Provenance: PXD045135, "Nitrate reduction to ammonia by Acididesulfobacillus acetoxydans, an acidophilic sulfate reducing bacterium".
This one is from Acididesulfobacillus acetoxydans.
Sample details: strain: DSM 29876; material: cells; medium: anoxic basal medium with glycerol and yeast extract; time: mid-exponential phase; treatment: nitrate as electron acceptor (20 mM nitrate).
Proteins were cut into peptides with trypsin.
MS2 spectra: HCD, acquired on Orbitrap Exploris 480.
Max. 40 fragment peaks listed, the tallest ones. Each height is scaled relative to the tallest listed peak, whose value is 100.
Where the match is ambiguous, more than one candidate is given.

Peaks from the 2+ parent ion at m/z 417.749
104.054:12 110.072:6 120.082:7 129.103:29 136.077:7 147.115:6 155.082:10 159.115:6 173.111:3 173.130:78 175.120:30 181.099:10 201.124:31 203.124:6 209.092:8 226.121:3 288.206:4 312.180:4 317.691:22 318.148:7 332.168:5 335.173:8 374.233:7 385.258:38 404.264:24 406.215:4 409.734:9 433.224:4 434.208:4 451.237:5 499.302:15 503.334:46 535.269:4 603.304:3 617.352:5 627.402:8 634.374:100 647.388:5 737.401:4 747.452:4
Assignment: SLMVTKR
Certainty: 98%
Competing matches: none in contention
Monoisotopic mass: 833.4793 Da
Explained intensity: 62%
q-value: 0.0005
Protein: CBS domain (DEACI_0209, A0A8S0W586)
Residues: 111-117
Species: Acididesulfobacillus acetoxydans
Peptide ends: one end was not made by the enzyme
Order not shown by the fragments: T5-K6
Marked peaks:
104.054 12 imm. M
110.072 6 n/a
120.082 7 n/a
129.103 29 n/a
136.077 7 n/a
147.115 6 n/a
155.082 10 n/a
159.115 6 n/a
173.111 3 n/a
173.130 78 a(2)
175.120 30 y(1)
181.099 10 n/a
201.124 31 b(2)
203.124 6 n/a
209.092 8 n/a
226.121 3 n/a
288.206 4 n/a
312.180 4 n/a
317.691 22 y(5)++
318.148 7 n/a
332.168 5 b(3)
335.173 8 n/a
374.233 7 y(6)++
385.258 38 n/a
404.264 24 y(3)
406.215 4 n/a
409.734 9 n/a
433.224 4 n/a
434.208 4 n/a
451.237 5 n/a
499.302 15 n/a
503.334 46 y(4)
535.269 4 n/a
603.304 3 n/a
617.352 5 y(5)-NH3
627.402 8 n/a
634.374 100 y(5)
647.388 5 n/a
737.401 4 n/a
747.452 4 y(6)